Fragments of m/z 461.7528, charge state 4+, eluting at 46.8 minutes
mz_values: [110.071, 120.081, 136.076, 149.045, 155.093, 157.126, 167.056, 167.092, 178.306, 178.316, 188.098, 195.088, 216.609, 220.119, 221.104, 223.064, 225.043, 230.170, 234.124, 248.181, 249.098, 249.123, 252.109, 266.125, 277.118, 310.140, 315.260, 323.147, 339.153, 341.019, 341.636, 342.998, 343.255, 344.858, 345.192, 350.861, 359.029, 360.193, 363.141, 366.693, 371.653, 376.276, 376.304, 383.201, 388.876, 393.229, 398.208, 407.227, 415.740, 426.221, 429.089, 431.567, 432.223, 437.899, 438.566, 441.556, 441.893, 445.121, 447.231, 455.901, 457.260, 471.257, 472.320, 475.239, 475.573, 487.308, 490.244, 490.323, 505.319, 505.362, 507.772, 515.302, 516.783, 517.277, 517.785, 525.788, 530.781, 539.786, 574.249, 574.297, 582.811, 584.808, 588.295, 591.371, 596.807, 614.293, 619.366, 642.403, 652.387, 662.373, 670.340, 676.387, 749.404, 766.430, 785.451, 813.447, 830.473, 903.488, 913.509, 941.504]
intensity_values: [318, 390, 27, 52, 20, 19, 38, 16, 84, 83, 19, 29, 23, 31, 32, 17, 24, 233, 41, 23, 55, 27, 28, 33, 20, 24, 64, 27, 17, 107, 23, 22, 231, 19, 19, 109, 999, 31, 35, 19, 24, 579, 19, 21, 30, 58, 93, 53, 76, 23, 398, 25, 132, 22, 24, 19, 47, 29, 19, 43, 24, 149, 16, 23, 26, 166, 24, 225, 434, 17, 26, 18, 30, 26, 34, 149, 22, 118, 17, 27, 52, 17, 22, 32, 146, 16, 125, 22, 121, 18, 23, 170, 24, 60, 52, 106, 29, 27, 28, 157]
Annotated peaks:
* 376.28 = y1 +K[+229.1629]
* 505.32 = y2 +E
* 652.39 = y3 +F
* 766.43 = y4 +N
* 903.49 = y5 +H
* 584.81 = y7^2+ +HQ
* 343.26 = b1 +[+229.1629]-I
* 490.32 = b2 +F
* 619.37 = b3 +E
* 676.39 = b4 +G
* 813.45 = b5 +H
* 407.23 = b5^2+
* 941.50 = b6 +Q
* 471.26 = b6^2+
* 539.79 = b7^2+ +H
* 360.19 = b7^3+
* 596.81 = b8^2+ +N
* 398.21 = b8^3+
* 670.34 = b9^2+ +F
* 447.23 = b9^3+
* 490.24 = b10^3+ +E
* 487.31 = y2-18
* 749.40 = y4-17
* 530.78 = b7-18^2+
* 588.30 = b8-17^2+
* 315.26 = a1
* 591.37 = a3
* 785.45 = a5
* 913.51 = a6
* 167.09 = int. GH-28
* 195.09 = int. GH
* 249.12 = int. FE-28
* 252.11 = int. HN
* 266.13 = int. HQ
* 277.12 = int. FE
* 323.15 = int. GHQ
* 110.07 = H immonium
* 120.08 = F immonium
* 230.17 = whole tag
Putative IDs:
- [+229.1629]-IFEGHQHNFEK[+229.1629] (0.99)
Formula: C79[13C]8H128N20[15N]2O22
Monoisotopic mass: 1842.9783 Da
Error: +2.1 ppm
Stretches of unproven order: none

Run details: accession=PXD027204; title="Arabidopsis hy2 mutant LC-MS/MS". Species of origin: Arabidopsis thaliana. Sample conditions: strain: Col-4; material: seedlings; genotype: wild type; medium: half-strength Murashige and Skoog, 1% sucrose, agar; fraction: 5. The digest was prepared with trypsin. Note that the data were acquired on Orbitrap Fusion Lumos with HCD fragmentation.